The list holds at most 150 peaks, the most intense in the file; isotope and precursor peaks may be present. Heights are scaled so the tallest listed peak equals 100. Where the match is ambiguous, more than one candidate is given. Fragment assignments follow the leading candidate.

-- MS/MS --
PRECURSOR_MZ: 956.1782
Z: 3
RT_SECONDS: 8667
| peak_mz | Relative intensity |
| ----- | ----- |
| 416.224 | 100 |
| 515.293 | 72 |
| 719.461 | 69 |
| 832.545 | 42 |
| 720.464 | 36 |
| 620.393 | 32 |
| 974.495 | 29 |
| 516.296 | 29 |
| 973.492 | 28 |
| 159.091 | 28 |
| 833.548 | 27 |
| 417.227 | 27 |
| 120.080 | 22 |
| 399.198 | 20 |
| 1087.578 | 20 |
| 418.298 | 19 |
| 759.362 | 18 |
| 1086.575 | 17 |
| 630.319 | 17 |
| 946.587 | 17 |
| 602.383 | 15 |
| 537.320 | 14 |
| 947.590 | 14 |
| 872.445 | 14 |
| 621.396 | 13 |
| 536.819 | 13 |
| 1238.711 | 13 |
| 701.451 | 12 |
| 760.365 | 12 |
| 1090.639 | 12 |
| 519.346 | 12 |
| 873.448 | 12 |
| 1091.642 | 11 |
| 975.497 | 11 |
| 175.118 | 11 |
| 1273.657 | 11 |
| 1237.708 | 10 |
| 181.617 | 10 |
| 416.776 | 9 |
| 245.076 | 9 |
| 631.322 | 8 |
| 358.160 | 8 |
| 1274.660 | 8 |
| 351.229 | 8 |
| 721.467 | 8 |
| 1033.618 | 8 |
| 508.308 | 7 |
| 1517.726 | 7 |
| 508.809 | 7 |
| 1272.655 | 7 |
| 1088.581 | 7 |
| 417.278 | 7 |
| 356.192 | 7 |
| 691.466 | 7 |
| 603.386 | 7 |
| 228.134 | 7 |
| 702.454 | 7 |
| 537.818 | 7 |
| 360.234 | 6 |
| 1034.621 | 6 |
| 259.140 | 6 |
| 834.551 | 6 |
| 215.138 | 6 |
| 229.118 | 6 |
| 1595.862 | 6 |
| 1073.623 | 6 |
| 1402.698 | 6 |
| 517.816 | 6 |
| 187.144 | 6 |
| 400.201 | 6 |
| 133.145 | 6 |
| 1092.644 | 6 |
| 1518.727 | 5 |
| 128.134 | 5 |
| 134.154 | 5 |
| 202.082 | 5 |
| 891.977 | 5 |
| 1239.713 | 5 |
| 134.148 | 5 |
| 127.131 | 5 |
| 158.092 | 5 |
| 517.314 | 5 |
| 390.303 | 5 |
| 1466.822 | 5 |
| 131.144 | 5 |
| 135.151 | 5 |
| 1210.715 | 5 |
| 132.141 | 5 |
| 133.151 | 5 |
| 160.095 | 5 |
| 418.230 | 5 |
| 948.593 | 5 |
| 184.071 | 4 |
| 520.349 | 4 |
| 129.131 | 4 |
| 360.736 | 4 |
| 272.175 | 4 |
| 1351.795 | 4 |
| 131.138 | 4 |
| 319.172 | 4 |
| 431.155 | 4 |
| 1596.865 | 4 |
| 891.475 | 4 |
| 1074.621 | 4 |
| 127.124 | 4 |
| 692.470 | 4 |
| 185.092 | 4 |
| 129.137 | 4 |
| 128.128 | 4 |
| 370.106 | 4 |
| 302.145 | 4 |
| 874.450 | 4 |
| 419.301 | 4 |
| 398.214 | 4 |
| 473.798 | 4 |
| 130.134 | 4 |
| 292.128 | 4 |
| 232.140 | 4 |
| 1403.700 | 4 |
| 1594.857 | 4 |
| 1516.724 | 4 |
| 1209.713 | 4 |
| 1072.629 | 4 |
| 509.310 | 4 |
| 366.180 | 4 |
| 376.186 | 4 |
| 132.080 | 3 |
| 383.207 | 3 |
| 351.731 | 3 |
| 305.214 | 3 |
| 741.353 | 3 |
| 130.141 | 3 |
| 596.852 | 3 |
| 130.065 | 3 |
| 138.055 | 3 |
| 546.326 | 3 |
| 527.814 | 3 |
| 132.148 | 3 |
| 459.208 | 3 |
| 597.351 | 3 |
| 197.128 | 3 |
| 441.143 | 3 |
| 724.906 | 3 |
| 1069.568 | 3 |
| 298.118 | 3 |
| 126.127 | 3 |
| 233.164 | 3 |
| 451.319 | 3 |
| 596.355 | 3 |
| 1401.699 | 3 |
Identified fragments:
175.118 → y1
232.140 → y2
319.172 → y3
416.224 → y4
515.293 → y5
630.319 → y6
759.362 → y7
872.445 → y8
973.492 → y9
1086.575 → y10
1272.655 → y11
1401.699 → y12
1516.724 → y13
418.298 → b1
519.346 → b2
620.393 → b3
719.461 → b4
832.545 → b5
946.587 → b6
1033.618 → b7
1090.639 → b8
1237.708 → b9
1594.857 → b12
158.092 → y1-17
302.145 → y3-17
398.214 → y4-18
399.198 → y4-17
741.353 → y7-18
602.383 → b3-18
701.451 → b4-18
1072.629 → b8-18
1073.623 → b8-17
390.303 → a1
691.466 → a4
1209.713 → a9
184.071 → internal-NS-18
185.092 → internal-PS
187.144 → internal-LT-28
197.128 → internal-VP
202.082 → internal-NS
215.138 → internal-LT
228.134 → internal-LN
229.118 → internal-LD
245.076 → internal-DE
292.128 → internal-SGF
358.160 → internal-LDE
376.186 → internal-FLD
431.155 → internal-DEW
459.208 → internal-TLED
120.080 → immonium F
159.091 → immonium W
305.214 → whole tag
126.127 → reporter
127.124 → reporter
127.131 → reporter
128.128 → reporter
128.134 → reporter
129.131 → reporter
129.137 → reporter
130.134 → reporter
130.141 → reporter
131.138 → reporter
131.144 → reporter
132.141 → reporter
132.148 → reporter
133.145 → reporter
133.151 → reporter
134.148 → reporter
134.154 → reporter
135.151 → reporter
160.095 → immonium W+i
400.201 → y4-17+i
417.227 → y4+i
418.230 → y4+2i
419.301 → b1+i
516.296 → y5+i
520.349 → b2+i
603.386 → b3-18+i
621.396 → b3+i
631.322 → y6+i
692.470 → a4+i
702.454 → b4-18+i
720.464 → b4+i
721.467 → b4+2i
760.365 → y7+i
833.548 → b5+i
834.551 → b5+2i
873.448 → y8+i
874.450 → y8+2i
947.590 → b6+i
948.593 → b6+2i
974.495 → y9+i
975.497 → y9+2i
1034.621 → b7+i
1074.621 → b8-17+i
1087.578 → y10+i
1088.581 → y10+2i
1091.642 → b8+i
1092.644 → b8+2i
1210.715 → a9+i
1238.711 → b9+i
1239.713 → b9+2i
1273.657 → y11+i
1274.660 → y11+2i
1595.862 → b12+i
1596.865 → b12+2i
Candidate sequences:
1. (tmtpro)-LTTVLNSGFLDEWLTLEDVPSGR: 99%
PTMs: a TMTpro tag on the N-terminus
Chemical formula: C123[13C]7H205N29[15N]2O41
Monoisotopic mass: 2865.5085 Da
Precursor mass error: +1.5 ppm
Share of listed intensity explained: 84%
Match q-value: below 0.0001

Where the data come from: Sample species: Homo sapiens. The study asks how inhibition of Aurora kinase B with barasertib changes protein phosphorylation in wild-type and Cdh1 mutant RPE1 cells. Conditions were multiplexed with TMT16 labelling, and phosphopeptides were enriched and analysed; both runs hold the pooled labelled mix. The sample: strain: RPE1; material: cells; tmt mix: wild type and Cdh1 mutant, barasertib and untreated. The peptides result from digestion with trypsin. Note that the data were acquired on Orbitrap Eclipse with HCD fragmentation.